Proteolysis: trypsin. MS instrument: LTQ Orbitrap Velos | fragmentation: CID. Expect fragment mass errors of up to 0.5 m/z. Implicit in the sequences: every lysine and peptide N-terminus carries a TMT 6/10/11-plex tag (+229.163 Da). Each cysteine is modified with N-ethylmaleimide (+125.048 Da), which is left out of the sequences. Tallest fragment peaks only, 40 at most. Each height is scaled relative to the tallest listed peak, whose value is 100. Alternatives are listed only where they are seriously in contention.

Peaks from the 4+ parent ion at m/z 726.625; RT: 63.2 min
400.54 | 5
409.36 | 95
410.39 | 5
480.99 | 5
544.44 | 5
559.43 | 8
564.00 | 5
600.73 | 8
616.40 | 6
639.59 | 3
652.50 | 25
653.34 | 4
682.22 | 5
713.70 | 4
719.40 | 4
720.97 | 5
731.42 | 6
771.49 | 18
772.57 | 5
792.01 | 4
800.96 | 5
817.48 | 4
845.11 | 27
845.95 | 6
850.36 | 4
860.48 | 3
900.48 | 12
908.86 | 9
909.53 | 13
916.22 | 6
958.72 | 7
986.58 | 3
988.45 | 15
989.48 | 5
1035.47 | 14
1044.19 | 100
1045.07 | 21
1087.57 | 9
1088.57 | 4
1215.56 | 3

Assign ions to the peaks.
409.36 (y5^2) | 559.43 (y8^2) | 616.40 (b3) | 652.50 (y9^2) | 720.97 (y10^2) | 731.42 (b4) | 771.49 (y11^2) | 800.96 (b11^2) | 817.48 (y5) | 845.11 (y12^2) | 860.48 (b5) | 908.86 (y13^2) | 958.72 (y14^2) | 988.45 (b6) | 989.48 (b6 M+1) | 1035.47 (b15-NH3^2 or b15-H2O^2) | 1044.19 (b15^2) | 1087.57 (b7) | 1088.57 (b7 M+1) | 1215.56 (b8)

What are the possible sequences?
WTVDEQVQFTHWNADMPGRK
Chance of being right: 99%
Alternative assignments: none close

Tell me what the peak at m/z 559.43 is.
The peak at m/z 559.43 is y8^2: the last 8 residues (NADMPGRK), charge 2+.

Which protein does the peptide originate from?
Macrophage mannose receptor 1 (Mrc1, Q61830), residues 578 to 597.

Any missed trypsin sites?
The count is 1, after R19.